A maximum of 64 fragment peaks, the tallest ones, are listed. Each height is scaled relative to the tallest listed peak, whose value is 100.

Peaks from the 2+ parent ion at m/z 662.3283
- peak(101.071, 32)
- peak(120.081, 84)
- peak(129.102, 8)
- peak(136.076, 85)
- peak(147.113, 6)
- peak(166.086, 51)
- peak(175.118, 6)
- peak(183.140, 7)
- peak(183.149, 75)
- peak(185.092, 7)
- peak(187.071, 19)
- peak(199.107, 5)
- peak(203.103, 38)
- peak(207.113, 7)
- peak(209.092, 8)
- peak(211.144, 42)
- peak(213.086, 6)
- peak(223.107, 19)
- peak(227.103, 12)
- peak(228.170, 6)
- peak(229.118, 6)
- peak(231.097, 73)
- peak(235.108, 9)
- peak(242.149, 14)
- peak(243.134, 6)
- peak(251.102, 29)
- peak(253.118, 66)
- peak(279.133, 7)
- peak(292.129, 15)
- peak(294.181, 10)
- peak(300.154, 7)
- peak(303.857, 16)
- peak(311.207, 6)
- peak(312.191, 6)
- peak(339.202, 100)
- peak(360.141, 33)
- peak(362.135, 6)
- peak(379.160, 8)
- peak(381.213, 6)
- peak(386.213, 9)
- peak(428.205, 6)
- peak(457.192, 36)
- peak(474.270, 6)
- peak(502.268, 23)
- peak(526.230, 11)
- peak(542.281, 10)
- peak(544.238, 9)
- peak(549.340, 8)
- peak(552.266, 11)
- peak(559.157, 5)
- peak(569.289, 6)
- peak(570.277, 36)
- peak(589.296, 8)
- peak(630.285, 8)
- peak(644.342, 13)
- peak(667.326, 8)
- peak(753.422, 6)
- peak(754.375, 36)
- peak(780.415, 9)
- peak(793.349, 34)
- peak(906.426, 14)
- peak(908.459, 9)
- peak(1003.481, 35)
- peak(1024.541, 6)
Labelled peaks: y1 = 166.086; y2 = 253.118; y4 = 544.238; y6 = 754.375; b2 = 231.097; b3 = 360.141; b4 = 457.192; b5 = 570.277; b6 = 667.326; b7 = 780.415; y2-H2O = 235.108; y4-H2O = 526.230; b2-H2O = 213.086; b5-H2O = 552.266; a2 = 203.103; a5 = 542.281; PI-CO internal = 183.149; EP-CO internal = 199.107; EP-H2O internal = 209.092; PI internal = 211.144; YS-CO internal = 223.107; EP internal = 227.103; LQ internal = 242.149; YS internal = 251.102; QY internal = 292.129; PLQ internal = 339.202; QYS internal = 379.160; PLQY internal = 502.268; PIPLQ internal = 549.340; PLQYS internal = 589.296; imm. Q = 101.071; imm. F = 120.081; imm. Y = 136.076
First choice: TEEPIPLQYSF
Estimated confidence: very high, 99%
PTMs: none
Theoretical neutral mass: 1322.6394 Da
Backbone bonds with an ion: 8 of 10
Protein's organism: Candidatus Nitrosocaldus
Precursor neutral mass: 1322.642 Da
Order not fixed by the main ion series: T1-E2, Q8-Y9

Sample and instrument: Sample origin: Candidatus Nitrosocaldus cavascurensis. Recorded for this sample: material: cell membrane fraction; medium: freshwater medium with 1 mM ammonium chloride and 1 mM pyruvate; setting: bioreactor batch culture at 68 °C, pH 7.0; extract: n-dodecyl-beta-D-maltoside solubilized membrane proteins, blue-native PAGE gel bands. Digestion enzyme: trypsin. The measurements were made on Q Exactive HF. These are deconvoluted peaks, so an ion of higher charge, the precursor included, can appear at its 1+ m/z.